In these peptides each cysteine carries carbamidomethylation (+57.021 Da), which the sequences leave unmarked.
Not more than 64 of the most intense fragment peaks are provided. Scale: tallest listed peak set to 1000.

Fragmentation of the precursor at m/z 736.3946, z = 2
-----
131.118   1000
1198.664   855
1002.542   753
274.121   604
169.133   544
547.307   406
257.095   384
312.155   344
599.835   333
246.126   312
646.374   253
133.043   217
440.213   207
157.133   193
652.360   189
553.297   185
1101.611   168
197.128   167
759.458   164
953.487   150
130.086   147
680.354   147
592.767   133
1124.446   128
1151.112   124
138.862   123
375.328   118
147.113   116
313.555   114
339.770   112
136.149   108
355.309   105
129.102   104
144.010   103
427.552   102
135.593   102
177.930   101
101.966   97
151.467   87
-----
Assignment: ICPVDQLVTEAVK (almost certain, 99%)
Mods: only the fixed ones | Elemental formula: C64H110N16O21S | Theoretical neutral mass: 1470.7752 Da | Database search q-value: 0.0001 | Observed mass: 1470.775 Da
What each peak is:
1198.664 y11+
1002.542 y9+
274.121 b2+
169.133 int(PV-CO)
547.307 y5+
312.155 int(PVD)
599.835 y11++
246.126 a2+
646.374 y6+
133.043 imm. C(cam)
440.213 int(PVDQ)
652.360 int(PVDQLV)
553.297 int(PVDQL)
1101.611 y10+
197.128 int(PV)
759.458 y7+
130.086 y1-NH3+
147.113 y1+
129.102 y1-H2O+

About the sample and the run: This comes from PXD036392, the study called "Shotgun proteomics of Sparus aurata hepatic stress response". Species: Sparus aurata. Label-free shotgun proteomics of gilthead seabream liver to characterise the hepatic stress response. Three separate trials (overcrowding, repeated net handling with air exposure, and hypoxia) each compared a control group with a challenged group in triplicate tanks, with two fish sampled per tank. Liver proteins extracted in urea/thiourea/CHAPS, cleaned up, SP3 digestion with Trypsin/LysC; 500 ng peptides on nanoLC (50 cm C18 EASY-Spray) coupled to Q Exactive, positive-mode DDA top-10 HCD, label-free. Sample conditions: material: liver; trial: net handling; time: 45 days. The proteins had been digested by trypsin. Instrument = Q Exactive.